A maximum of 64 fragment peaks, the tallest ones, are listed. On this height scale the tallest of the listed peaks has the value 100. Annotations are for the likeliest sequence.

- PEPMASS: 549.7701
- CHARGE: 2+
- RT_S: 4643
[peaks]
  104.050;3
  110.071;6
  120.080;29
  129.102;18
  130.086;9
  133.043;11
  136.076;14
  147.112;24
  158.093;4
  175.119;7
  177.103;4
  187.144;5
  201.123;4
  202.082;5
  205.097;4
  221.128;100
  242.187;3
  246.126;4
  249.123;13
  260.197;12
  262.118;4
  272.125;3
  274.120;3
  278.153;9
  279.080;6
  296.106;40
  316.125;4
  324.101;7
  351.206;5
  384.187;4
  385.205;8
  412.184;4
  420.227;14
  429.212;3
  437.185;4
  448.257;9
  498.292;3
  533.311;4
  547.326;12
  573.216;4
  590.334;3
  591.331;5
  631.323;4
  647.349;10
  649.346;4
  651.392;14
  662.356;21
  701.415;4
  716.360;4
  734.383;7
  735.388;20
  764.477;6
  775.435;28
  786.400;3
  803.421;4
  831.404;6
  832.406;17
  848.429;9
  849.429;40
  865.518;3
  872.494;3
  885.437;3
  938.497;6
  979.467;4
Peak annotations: {"147.112": "y1", "278.153": "y2", "448.257": "y4", "547.326": "y5", "662.356": "y6", "775.435": "y7", "938.497": "y8", "324.101": "b2", "437.185": "b3", "129.102": "y1-H2O", "130.086": "y1-NH3", "133.043": "a1", "296.106": "a2", "272.125": "int. DVG", "385.205": "int. LDVG", "104.050": "M immonium", "136.076": "Y immonium"}
Shortlist: {"C[Carbamidomethyl]YLDVGLMK": "99%"}
Precursor mass error: +0.6 ppm | Bonds covered: 7 of 8 | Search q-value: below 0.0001 | Residues the ladder does not order: G6-L7

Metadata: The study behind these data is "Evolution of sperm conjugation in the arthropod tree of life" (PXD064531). Recorded for this sample: organism: Cuerna striata; material: spermatostyles (pooled from several males); extract: SDS-PAGE gel slice, in-gel tryptic digest; fraction: gel slice 4. Digestion enzyme: trypsin. Source instrument: Orbitrap Fusion Lumos.